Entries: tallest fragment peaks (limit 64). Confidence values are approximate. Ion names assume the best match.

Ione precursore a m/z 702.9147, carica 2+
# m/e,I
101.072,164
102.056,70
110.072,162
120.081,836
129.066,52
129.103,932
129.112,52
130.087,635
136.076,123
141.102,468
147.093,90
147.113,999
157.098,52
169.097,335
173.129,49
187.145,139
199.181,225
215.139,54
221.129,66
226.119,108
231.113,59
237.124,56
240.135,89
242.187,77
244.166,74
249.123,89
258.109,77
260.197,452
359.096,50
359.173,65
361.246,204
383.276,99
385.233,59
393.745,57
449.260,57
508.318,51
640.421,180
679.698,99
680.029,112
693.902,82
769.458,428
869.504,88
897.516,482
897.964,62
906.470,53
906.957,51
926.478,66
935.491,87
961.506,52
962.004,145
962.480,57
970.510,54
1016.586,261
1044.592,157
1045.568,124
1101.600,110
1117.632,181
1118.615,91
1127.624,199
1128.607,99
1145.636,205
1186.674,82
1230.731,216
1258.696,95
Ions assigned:
y1	147.11
y2	260.20
y3	361.25
y4	508.32
b3	383.28
b6	640.42
b7	769.46
b7++	385.23
b8	897.52
b8++	449.26
b9	1044.59
b10	1145.64
y1-H2O	129.10
y1-NH3	130.09
y2-H2O	242.19
b10-H2O	1127.62
b10-NH3	1128.61
a2	199.18
a9	1016.59
a10	1117.63
p-H2O++	693.90
internal GV	157.10
internal TL-CO	187.15
internal TL	215.14
internal FT-CO	221.13
internal FT-H2O	231.11
internal FT	249.12
internal EQ	258.11
immonium Q	101.07
immonium E	102.06
immonium F	120.08
Peptide: IIRTGVEQFTLK, 99%
Molecular formula: C64H109N17O18
Calculated monoisotopic mass: 1403.8136 Da
Bonds covered: 7 of 11
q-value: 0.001
From protein: Adenosylhomocysteinase (ahcY, A0A0K2G8F8)
Measured neutral mass: 1403.815 Da
Order not shown by the fragments: I1-R3, T4-V6

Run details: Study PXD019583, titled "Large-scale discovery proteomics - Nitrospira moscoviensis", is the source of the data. Derived from Nitrospira moscoviensis. Experimental condition: strain: M-1; genome: NZ_CP011801.1; material: cells; medium: NOB mineral salts medium with nitrite; setting: membrane bioreactor, steady state; extract: membrane protein fraction (DDM solubilised). Proteins were digested with trypsin. What were the spectra measured on? Q Exactive.